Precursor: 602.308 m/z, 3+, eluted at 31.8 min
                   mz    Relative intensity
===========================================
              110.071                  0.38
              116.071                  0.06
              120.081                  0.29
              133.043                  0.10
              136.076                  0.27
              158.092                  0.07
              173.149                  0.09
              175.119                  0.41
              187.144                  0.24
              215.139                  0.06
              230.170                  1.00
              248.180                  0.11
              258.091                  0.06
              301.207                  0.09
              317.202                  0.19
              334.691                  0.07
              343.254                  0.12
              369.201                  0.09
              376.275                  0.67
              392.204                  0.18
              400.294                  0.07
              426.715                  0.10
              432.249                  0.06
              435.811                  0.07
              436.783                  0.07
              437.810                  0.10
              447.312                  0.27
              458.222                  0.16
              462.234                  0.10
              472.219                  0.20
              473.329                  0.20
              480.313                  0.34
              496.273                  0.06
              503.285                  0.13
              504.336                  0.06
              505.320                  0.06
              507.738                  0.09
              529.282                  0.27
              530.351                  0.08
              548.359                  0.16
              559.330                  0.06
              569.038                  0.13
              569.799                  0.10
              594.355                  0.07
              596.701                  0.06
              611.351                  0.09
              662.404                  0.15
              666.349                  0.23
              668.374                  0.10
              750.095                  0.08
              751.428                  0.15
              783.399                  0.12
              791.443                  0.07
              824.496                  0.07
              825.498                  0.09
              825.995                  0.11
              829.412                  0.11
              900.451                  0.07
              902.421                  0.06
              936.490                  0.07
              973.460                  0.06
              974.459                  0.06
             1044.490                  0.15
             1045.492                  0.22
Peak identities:
y1	376.275
y2	447.312
y3	548.359
y4	662.404
y5	791.443
b1	343.254
b2	480.313
b3	611.351
b4	668.374
b4++	334.691
b5	783.399
b5++	392.204
b6++	472.219
b7++	507.738
y3-H2O	530.351
imm(H)	110.071
imm(C(cam))	133.043
whole tag	230.170
Matches: {"[TMT6plex]-IHMGN[Deamidated]C[Carbamidomethyl]AENTAK[TMT6plex]": "99%"}
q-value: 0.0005
From protein: Acetyl-CoA acetyltransferase, mitochondrial (Acat1, Q8QZT1)
Position in protein: 188-199
Taxon: Mus musculus
Measured neutral mass: 1803.902 Da

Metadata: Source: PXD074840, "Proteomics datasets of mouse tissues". Species sampled: Mus musculus. Conditions of this sample: strain: C57BL/6N; sex: male and female mixed in TMT set. Proteins were digested with trypsin. Spectra were acquired by HCD fragmentation; the instrument was Orbitrap Exploris 240.